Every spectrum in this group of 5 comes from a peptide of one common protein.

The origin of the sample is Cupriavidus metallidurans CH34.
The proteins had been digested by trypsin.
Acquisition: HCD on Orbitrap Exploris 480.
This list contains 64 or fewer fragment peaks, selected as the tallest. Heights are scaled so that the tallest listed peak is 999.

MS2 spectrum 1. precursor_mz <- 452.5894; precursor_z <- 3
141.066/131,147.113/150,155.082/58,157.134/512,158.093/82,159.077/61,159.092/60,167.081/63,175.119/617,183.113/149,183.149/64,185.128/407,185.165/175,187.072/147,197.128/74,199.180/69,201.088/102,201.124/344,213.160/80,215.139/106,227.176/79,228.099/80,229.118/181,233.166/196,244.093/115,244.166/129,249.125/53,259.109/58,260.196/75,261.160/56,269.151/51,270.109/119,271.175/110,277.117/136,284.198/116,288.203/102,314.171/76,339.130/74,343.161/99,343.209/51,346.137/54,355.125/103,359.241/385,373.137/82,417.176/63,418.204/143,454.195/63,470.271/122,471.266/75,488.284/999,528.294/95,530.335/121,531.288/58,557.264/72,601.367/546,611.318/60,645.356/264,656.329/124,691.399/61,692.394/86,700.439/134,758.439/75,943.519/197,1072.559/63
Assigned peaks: 175.119 (y1); 288.203 (y2); 359.241 (y3); 488.284 (y4); 601.367 (y5); 700.439 (y6); 943.519 (y9); 1072.559 (y10); 185.128 (b2); 284.198 (b3); 656.329 (b7); 158.093 (y1-NH3); 271.175 (y2-NH3); 470.271 (y4-H2O); 157.134 (a2); 159.077 (int EG-CO); 185.165 (int LV-CO); 187.072 (int EG); 201.088 (int EA); 201.124 (int VE-CO); 213.160 (int LV); 229.118 (int VE); 244.093 (int EGG); 314.171 (int IEA); 343.161 (int VEGG); 373.137 (int EGGE)
Assignment: ALVEGGEVIEALR 99%

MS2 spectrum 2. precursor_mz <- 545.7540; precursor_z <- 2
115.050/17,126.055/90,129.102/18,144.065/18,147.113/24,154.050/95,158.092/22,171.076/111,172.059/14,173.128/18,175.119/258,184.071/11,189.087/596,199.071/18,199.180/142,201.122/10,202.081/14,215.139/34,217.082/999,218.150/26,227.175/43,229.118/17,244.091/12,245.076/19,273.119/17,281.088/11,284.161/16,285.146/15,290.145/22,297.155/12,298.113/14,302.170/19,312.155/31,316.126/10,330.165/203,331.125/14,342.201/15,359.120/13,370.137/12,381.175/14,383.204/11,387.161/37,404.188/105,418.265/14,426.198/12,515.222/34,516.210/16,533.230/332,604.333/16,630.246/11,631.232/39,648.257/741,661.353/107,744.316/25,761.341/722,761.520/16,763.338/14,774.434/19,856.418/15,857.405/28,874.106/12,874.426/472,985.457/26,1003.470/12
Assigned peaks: 175.119 (y1); 290.145 (y2); 404.188 (y3); 533.230 (y4); 648.257 (y5); 761.341 (y6); 381.175 (y6++); 874.426 (y7); 1003.470 (y8); 217.082 (b2); 330.165 (b3); 158.092 (y1-NH3); 273.119 (y2-NH3); 387.161 (y3-NH3); 515.222 (y4-H2O); 630.246 (y5-H2O); 631.232 (y5-NH3); 744.316 (y6-NH3); 856.418 (y7-H2O); 857.405 (y7-NH3); 985.457 (y8-H2O); 199.071 (b2-H2O); 312.155 (b3-H2O); 189.087 (a2); 302.170 (a3); 199.180 (int LL-CO); 201.122 (int LD-CO); 227.175 (int LL); 229.118 (int LD); 244.091 (int EN); 245.076 (int DE); 342.201 (int LLD); 359.120 (int DEN)
Assignment: SELLDENDR 99%

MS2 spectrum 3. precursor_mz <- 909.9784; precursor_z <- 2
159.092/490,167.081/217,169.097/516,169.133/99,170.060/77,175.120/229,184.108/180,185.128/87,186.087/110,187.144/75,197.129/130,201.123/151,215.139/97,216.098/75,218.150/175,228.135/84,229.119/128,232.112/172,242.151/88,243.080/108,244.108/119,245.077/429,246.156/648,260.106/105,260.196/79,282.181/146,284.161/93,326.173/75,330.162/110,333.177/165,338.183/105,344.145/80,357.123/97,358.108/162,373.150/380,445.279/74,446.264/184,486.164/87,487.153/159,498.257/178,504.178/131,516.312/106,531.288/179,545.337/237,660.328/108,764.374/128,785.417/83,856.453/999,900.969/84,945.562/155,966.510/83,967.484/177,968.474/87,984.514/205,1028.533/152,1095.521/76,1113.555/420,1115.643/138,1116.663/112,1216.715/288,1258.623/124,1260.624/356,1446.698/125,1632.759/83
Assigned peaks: 218.150 (y2); 333.177 (y3); 446.264 (y4); 545.337 (y5); 945.562 (y9); 1216.715 (y12); 260.106 (b2); 504.178 (b4); 201.123 (y2-NH3); 243.080 (b2-NH3); 357.123 (b3-H2O); 358.108 (b3-NH3); 486.164 (b4-H2O); 487.153 (b4-NH3); 232.112 (a2); 900.969 (precursor-H2O++); 344.145 (int DEV)
Assignment: QMDEVTGLSTLVVIDAK 99%

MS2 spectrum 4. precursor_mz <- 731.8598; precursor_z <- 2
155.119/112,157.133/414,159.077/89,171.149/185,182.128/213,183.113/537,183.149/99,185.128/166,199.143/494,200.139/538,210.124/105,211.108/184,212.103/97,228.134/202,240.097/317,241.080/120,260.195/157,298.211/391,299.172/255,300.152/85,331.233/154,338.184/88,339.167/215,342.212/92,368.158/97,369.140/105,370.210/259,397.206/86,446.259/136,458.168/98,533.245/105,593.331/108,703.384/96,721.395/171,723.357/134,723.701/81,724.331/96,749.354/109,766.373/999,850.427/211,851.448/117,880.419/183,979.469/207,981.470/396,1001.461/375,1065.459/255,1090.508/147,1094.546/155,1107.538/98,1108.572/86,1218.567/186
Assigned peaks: 260.195 (y2); 331.233 (y3); 446.259 (y4); 593.331 (y5); 721.395 (y6); 850.427 (y7); 979.469 (y8); 1107.538 (y9); 228.134 (b2); 703.384 (y6-H2O); 1090.508 (y9-NH3); 1218.567 (y10-NH3); 210.124 (b2-H2O); 211.108 (b2-NH3); 338.184 (b3-H2O); 339.167 (b3-NH3); 724.331 (b6-H2O); 200.139 (a2); 723.357 (precursor-NH3++); 300.152 (int DAI)
Assignment: QVQQEEQFDAIK 99%
Probable second peptide in the scan: ALNAITNPGTNSYK/2 at m/z 732.38, with 185.128 (b2); 299.172 (b3); 370.210 (b4); 397.206 (y3); 766.373 (y7); 880.419 (y8); 1094.546 (y10)

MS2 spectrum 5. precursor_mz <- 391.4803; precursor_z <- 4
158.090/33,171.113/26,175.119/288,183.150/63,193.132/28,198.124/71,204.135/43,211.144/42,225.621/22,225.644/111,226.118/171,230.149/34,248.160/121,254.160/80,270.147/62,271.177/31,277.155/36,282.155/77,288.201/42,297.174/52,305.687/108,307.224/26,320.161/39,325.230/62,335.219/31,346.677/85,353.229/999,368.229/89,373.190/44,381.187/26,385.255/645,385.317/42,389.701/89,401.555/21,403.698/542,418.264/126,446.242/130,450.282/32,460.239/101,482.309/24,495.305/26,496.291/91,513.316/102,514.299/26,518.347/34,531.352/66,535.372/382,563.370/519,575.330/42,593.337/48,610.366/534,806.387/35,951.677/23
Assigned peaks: 248.160 (y2); 418.264 (y4); 531.352 (y5); 254.160 (b2); 282.155 (b5++); 346.677 (b6++); 806.387 (b7); 403.698 (b7++); 460.239 (b8++); 401.555 (b11+++); 230.149 (y2-H2O)
Assignment: RPATHENLLLGITK 99%
Probable second peptide in the scan: RPVPLPQPLR/3 at m/z 391.58, with 175.119 (y1); 288.201 (y2); 353.229 (b3); 385.255 (y3); 450.282 (b4); 513.316 (y4); 610.366 (y5)

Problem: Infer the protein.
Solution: DNA-directed RNA polymerase subunit beta' (rpoC, Q1LI21).

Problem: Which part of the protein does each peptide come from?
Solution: QVQQEEQFDAIK (10-21), ALVEGGEVIEALR (830-842), QMDEVTGLSTLVVIDAK (1056-1072), SELLDENDR (1289-1297), RPATHENLLLGITK (1304-1317).

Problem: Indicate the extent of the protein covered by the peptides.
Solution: 5% of the protein: 65 of 1413 residues.